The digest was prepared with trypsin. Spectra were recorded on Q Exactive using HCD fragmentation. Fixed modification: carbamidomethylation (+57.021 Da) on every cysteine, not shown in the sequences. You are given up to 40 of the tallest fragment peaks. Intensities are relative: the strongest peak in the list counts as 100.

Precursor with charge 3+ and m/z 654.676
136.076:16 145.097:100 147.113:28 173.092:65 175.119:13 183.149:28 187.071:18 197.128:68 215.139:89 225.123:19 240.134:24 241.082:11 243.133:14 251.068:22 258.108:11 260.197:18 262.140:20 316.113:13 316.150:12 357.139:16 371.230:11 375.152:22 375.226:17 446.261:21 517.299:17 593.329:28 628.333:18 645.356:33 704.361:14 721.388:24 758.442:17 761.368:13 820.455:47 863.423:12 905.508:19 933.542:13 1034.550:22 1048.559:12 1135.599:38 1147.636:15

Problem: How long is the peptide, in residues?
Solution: 16 residues long.

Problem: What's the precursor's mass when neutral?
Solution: The expression (m/z − 1.00728) × 3 evaluates to 1961.006 Da.

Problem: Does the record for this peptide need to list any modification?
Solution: No reportable modification.

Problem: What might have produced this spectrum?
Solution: EIEGEEKIEFIQEQLK
Chance of being right: 99%
Also possible: none close

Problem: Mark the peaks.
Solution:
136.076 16 unknown
145.097 100 unknown
147.113 28 y1
173.092 65 unknown
175.119 13 unknown
183.149 28 unknown
187.071 18 unknown
197.128 68 unknown
215.139 89 a2
225.123 19 b2-H2O
240.134 24 unknown
241.082 11 unknown
243.133 14 b2
251.068 22 unknown
258.108 11 unknown
260.197 18 y2
262.140 20 unknown
316.113 13 int EGE
316.150 12 unknown
357.139 16 unknown
371.230 11 y3-NH3
375.152 22 unknown
375.226 17 unknown
446.261 21 unknown
517.299 17 y4
593.329 28 unknown
628.333 18 y5-NH3
645.356 33 y5
704.361 14 unknown
721.388 24 unknown
758.442 17 y6
761.368 13 unknown
820.455 47 unknown
863.423 12 unknown
905.508 19 y7
933.542 13 unknown
1034.550 22 y8
1048.559 12 unknown
1135.599 38 unknown
1147.636 15 y9